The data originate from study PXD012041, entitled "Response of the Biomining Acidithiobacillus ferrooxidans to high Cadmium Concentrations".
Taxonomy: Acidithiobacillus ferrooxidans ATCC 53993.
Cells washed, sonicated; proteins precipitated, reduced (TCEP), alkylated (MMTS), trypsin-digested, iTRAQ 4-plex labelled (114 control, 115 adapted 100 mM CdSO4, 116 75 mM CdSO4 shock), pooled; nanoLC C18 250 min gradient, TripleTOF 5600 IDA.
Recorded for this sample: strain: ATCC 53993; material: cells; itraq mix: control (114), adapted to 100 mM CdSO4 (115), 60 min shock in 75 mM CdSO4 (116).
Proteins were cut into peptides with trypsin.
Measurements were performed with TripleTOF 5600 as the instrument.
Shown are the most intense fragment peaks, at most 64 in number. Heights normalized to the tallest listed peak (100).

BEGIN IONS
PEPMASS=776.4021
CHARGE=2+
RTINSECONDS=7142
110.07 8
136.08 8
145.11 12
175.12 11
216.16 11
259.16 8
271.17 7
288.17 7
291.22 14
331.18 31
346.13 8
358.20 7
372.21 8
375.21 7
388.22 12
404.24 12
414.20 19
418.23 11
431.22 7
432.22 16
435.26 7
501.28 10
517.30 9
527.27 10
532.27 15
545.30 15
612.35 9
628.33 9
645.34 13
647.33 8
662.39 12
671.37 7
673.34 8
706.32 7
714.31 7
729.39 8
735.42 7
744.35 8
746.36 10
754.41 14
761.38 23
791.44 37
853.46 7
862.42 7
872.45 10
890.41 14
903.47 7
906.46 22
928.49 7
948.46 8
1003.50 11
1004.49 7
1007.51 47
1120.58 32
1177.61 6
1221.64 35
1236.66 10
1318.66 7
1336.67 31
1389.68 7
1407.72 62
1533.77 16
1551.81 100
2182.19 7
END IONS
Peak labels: 175.12 y(1) +R | 435.26 y(3) +FL | 662.39 y(5) +IN | 791.44 y(6) +E | 906.46 y(7) +D | 1007.51 y(8) +T | 1120.58 y(9) +L | 1221.64 y(10) +T | 1336.67 y(11) +D | 331.18 b(2) +[+144.1021]-AD | 432.22 b(3) +T | 545.30 b(4) +L | 761.38 b(6) +TD | 890.41 b(7) +E | 1003.50 b(8) +I | 271.17 y(2)-NH3 | 1318.66 y(11)-H2O | 414.20 b(3)-H2O | 628.33 b(5)-H2O | 862.42 a(7) | 1551.81 p | 145.11 cleaved tag
ID: [+144.1021]-ADTLTDEINFLR (confident)
Chemical formula: C65[13C]3H110N17[15N]O23 | Calculated monoisotopic mass: 1550.8062 Da | Precursor error: -10.7 ppm | Cleavages seen: 10 of 11 | Observed mass: 1550.790 Da | Order not shown by the fragments: F10-L11